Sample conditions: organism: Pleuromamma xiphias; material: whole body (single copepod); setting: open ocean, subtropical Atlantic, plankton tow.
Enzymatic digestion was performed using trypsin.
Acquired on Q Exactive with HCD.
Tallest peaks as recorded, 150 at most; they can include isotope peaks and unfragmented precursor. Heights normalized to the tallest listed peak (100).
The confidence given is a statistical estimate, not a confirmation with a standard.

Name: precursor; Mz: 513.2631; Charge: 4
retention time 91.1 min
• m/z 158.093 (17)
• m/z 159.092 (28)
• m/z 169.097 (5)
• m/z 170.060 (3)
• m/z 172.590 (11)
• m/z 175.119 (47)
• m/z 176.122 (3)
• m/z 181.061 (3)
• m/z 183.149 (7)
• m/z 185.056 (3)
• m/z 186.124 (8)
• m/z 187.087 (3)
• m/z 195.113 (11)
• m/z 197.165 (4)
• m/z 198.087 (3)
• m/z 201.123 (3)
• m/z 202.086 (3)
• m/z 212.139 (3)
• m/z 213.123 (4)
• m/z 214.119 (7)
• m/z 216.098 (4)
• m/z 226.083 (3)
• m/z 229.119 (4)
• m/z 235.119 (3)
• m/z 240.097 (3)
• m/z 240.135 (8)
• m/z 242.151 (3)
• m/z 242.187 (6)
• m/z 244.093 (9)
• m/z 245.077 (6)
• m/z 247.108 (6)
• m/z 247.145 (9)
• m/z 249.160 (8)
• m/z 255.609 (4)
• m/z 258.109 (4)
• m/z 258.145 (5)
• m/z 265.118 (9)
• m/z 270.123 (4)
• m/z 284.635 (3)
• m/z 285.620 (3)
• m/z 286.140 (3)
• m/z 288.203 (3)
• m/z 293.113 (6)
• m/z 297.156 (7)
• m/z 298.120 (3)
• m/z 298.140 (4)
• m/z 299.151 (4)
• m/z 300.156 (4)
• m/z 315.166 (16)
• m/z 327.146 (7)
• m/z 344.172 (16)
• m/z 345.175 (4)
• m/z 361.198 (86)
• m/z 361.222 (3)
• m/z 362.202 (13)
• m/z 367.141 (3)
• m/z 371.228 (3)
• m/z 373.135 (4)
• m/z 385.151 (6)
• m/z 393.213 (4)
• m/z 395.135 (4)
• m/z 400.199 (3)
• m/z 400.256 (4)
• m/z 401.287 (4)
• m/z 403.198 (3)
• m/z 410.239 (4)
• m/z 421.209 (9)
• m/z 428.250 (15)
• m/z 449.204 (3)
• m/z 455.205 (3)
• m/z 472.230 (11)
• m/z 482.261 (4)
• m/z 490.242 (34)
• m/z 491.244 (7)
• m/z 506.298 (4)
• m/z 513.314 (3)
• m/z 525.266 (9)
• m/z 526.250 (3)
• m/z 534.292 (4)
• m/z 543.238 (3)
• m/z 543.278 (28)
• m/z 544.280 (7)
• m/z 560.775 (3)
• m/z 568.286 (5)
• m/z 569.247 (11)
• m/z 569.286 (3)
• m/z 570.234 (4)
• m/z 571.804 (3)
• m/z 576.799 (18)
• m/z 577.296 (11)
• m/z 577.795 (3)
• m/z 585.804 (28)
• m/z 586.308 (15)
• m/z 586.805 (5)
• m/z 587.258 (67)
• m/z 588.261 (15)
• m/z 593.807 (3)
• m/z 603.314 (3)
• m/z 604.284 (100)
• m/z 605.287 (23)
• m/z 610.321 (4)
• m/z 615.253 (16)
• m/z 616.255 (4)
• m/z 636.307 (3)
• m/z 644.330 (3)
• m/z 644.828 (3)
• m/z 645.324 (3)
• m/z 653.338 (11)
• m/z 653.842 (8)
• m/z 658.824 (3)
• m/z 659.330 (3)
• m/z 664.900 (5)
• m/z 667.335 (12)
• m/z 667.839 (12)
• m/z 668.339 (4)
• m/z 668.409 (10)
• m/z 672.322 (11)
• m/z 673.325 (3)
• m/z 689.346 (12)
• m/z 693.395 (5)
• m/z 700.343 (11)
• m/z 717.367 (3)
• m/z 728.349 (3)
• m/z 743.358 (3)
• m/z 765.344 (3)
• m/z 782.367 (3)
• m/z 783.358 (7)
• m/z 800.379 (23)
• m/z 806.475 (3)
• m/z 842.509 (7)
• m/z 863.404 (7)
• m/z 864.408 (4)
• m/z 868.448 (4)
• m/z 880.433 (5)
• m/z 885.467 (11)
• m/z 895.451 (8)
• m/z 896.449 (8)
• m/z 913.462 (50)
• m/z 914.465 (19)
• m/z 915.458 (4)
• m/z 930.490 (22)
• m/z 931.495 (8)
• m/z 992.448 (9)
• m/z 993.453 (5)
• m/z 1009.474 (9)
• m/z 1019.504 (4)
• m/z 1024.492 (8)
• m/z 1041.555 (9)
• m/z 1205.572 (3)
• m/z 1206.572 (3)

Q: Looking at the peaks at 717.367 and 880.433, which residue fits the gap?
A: Difference 163.066, in line with tyrosine (Y) (residue mass 163.063).

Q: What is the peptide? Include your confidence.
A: KGELDEQLKEYINEWR
Confidence in the match: 0.99

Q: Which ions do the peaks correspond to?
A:
ion	m/z
y1-NH3	158.093
immonium W	159.092
b2-NH3	169.097
y2-NH3^2	172.590
y1	175.119
y1+i	176.122
b2	186.124
int(LD-CO)	201.123
int(NE-CO)	216.098
int(NE-H2O)	226.083
int(LD)	229.119
int(EQ-H2O)	240.097
int(KE-H2O)	240.135
int(QL)	242.151
int(LK)	242.187
int(NE)	244.093
int(DE)	245.077
int(EQ)	258.109
int(KE)	258.145
int(EY-CO)	265.118
int(EY)	293.113
b3-H2O	297.156
b3-NH3	298.140
int(GEL)	300.156
b3	315.166
y2-NH3	344.172
y2-NH3+i	345.175
y2	361.198
y2+i	362.202
int(LKE)	371.228
int(DEQ)	373.135
a4	400.256
int(KEY-H2O)	403.198
b4-H2O	410.239
int(KEY)	421.209
b4	428.250
y3-H2O	472.230
y3	490.242
y3+i	491.244
b5-H2O	525.266
b5-NH3	526.250
int(LKEY)	534.292
b5	543.278
b5+i	544.280
y8-NH3^2	560.775
b10-H2O^2	576.799
b10-H2O^2+i	577.296
b10-H2O^2+2i	577.795
b10^2	585.804
b10^2+i	586.308
b10^2+2i	586.805
y4-NH3	587.258
y4-NH3+i	588.261
y4	604.284
y4+i	605.287
a6	644.330
b11-NH3^2	658.824
b11-NH3^2+i	659.330
b11^2	667.335
b11^2+i	667.839
b11^2+2i	668.339
b6	672.322
b6+i	673.325
y5-NH3	700.343
y5	717.367
b7-H2O	782.367
b7-NH3	783.358
b7	800.379
y6-NH3	863.404
y6-NH3+i	864.408
y6	880.433
a8	885.467
b8-H2O	895.451
b8-H2O+i	896.449
b8	913.462
b8+i	914.465
y7-NH3	992.448
y7-NH3+i	993.453
y7	1009.474
b9	1041.555

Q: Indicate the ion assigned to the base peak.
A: The identity of the m/z 604.284 peak is y4: the last 4 residues (NEWR), charge 1+.

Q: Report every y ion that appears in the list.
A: y1, y2, y3, y4, y5, y6 and y7.

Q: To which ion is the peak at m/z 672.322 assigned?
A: The signal at m/z 672.322 corresponds to b6, namely the first 6 residues (KGELDE), charge 1+.

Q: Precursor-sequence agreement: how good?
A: The expected m/z is 513.2615, making the error +3.2 ppm.